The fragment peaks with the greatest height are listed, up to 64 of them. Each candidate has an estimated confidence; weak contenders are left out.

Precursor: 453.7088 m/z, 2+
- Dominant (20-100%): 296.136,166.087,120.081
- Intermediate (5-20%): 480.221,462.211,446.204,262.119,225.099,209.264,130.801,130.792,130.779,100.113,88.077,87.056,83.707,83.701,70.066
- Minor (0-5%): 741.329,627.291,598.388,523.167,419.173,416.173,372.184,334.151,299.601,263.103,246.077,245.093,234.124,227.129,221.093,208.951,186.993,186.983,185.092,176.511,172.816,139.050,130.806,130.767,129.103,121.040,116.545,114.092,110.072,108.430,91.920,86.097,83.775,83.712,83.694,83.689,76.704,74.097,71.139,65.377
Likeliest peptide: SHAPSFNF 99%
Elemental formula: C42H55N11O12 | Monoisotopic mass: 905.4032 Da | Precursor error: -0.1 ppm | Cleavages seen: 5 of 7 | Observed mass: 905.403 Da
Fragment matches: 120.081 [immonium F]; 296.136 [b_3]; 166.087 [y_1]; 480.221 [b_5]; 87.056 [immonium N]; 225.099 [b_2]; 462.211 [b_5-H2O]; 70.066 [immonium P]; 262.119 [y_2-H2O]; 446.204 [int(PSFN)]; 263.103 [y_2-NH3]; 741.329 [b_7]; 627.291 [b_6]; 110.072 [immonium H]; 185.092 [int(PS)]

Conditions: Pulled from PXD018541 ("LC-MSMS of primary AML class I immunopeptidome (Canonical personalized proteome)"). Material from Homo sapiens was analysed. Sample details: material: leukemic blasts; clinical group: acute myeloid leukemia; extract: MHC class I peptides. No enzymatic digestion preceded the measurement of these peptides. MS used: Q Exactive HF.